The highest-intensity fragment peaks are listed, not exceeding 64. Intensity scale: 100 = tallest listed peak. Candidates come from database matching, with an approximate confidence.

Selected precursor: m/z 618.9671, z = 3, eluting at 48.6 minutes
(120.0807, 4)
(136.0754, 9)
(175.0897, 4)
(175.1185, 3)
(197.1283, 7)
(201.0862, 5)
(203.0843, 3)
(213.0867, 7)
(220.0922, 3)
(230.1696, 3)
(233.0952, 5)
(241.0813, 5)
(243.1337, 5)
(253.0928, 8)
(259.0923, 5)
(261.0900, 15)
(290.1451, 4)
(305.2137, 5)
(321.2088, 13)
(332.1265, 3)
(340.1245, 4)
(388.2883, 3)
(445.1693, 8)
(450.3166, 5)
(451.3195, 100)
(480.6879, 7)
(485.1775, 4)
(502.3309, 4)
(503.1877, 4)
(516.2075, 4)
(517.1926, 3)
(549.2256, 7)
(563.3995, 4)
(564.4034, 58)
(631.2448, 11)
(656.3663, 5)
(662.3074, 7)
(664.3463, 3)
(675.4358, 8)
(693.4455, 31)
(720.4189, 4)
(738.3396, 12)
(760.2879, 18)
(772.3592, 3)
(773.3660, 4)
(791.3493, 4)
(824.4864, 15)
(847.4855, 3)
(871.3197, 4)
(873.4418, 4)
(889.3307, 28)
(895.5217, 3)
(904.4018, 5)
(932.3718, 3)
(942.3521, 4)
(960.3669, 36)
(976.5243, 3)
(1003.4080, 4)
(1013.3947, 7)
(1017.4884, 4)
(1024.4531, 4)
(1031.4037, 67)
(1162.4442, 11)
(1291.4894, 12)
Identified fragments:
mz,ion
451.3195,y1
564.4034,y2
693.4455,y3
824.4864,y4
895.5217,y5
253.0928,b2
340.1245,b3
503.1877,b4
631.2448,b5
760.2879,b6
889.3307,b7
445.1693,b7^2+
960.3669,b8
480.6879,b8^2+
1031.4037,b9
516.2075,b9^2+
1162.4442,b10
1291.4894,b11
675.4358,y3-H2O
485.1775,b4-H2O
871.3197,b7-H2O
942.3521,b8-H2O
1013.3947,b9-H2O
932.3718,a8
1003.4080,a9
175.0897,AM-CO internal
201.0862,EA internal
203.0843,AM internal
233.0952,ME-CO internal
241.0813,EE-H2O internal
243.1337,EL internal
259.0923,EE internal
261.0900,ME internal
332.1265,AME internal
136.0754,immonium Y
305.2137,tag ion
Shortlist:
1. DHSYQEEAAMELK[TMTpro] [99%]
Modifications: a TMTpro tag on K13 | Elemental formula: C73[13C]7H124N18[15N]2O28S | Monoisotopic mass: 1853.8790 Da | Error: +0.2 ppm | Share of listed intensity explained: 79% | Protein match: Myelin-oligodendrocyte glycoprotein (Mog, Q61885) | Residues: 130-142 | Order not fixed by the main ion series: D1-H2

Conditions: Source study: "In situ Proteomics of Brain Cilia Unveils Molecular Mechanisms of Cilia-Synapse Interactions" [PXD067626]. Origin (species): Mus musculus. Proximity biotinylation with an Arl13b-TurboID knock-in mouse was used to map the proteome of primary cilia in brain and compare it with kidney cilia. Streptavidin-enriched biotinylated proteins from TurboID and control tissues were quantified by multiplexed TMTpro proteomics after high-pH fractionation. Proteins were digested with trypsin. Acquired with HCD fragmentation.